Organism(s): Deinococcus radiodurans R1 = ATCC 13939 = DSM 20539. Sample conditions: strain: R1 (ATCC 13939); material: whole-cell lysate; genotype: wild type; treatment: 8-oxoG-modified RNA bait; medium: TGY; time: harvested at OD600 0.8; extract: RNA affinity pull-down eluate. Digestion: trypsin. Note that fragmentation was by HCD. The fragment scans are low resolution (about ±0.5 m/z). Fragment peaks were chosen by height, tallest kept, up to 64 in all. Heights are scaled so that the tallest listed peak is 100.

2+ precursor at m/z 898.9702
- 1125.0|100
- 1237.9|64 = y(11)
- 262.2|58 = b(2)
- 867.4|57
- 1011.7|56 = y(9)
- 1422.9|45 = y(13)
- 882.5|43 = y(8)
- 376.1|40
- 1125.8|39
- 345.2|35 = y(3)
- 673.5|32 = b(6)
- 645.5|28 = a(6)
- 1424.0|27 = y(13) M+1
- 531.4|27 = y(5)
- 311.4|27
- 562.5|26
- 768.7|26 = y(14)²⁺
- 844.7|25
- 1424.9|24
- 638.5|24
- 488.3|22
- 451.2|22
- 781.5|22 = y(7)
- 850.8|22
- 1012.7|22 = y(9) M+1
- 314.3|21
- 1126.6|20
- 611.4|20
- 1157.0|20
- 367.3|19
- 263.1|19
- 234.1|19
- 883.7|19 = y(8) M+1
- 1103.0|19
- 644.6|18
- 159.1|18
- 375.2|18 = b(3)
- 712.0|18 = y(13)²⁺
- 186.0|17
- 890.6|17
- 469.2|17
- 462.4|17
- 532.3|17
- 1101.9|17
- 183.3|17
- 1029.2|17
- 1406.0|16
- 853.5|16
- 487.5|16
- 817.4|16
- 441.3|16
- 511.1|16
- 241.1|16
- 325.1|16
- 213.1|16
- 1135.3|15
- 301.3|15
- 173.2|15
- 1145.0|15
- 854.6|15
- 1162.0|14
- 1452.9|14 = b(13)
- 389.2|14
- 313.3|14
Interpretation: M(ox)NLGQILETHLGEVAR
Reliability: 0.99
Lower-ranked matches: none
Theoretical neutral mass: 1795.9251 Da; Intensity explained: 35%; Bond coverage: 9 of 15; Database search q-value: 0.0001; Protein match: DNA-directed RNA polymerase subunit beta (rpoB, Q9RVV9); Protein's organism: Deinococcus radiodurans; Stretches of unproven order: M1-N2, G4-Q5, H10-L11, G12-E13, V14-R16